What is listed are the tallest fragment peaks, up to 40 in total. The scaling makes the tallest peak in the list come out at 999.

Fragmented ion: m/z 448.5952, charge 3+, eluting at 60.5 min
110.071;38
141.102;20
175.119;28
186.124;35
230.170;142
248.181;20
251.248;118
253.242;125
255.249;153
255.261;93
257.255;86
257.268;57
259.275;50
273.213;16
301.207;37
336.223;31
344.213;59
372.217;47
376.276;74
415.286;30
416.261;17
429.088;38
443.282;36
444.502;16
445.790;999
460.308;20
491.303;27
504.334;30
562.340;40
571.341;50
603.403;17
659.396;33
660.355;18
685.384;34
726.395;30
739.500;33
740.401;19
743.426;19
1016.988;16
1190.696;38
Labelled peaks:
m/z 376.276: y1
m/z 491.303: y2
m/z 562.340: y3
m/z 659.396: y4
m/z 344.213: b1
m/z 443.282: b2
m/z 571.341: b3
m/z 685.384: b4
m/z 415.286: a2
m/z 230.170: tag ion
Candidate: [+229.1629]-NVQNPADK[+229.1629]
Confidence: 0.90
PTMs: a TMT 6/10/11-plex tag on the N-terminus and a TMT 6/10/11-plex tag on K8
Elemental formula: C52[13C]8H100N14[15N]2O18
Theoretical neutral mass: 1342.7611 Da
Backbone bonds with an ion: 7 of 7
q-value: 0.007
Source protein: Lectin, mannose-binding, 1 (A0A3Q2E995)
Organism: Cyprinodon variegatus

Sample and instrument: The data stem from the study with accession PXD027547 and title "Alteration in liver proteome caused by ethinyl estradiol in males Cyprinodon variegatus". Sample origin: Cyprinodon variegatus. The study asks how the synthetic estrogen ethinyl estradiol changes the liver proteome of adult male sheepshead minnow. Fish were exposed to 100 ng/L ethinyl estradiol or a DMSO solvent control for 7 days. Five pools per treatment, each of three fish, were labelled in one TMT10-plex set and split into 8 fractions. The sample: run type: fraction series; material: liver; sex: male; TMT mix: 5 ethinyl estradiol 100 ng/L pools and 5 solvent control (DMSO) pools; time: 7 days exposure. The peptides come from proteins digested with trypsin. These spectra were measured on LTQ Orbitrap Elite.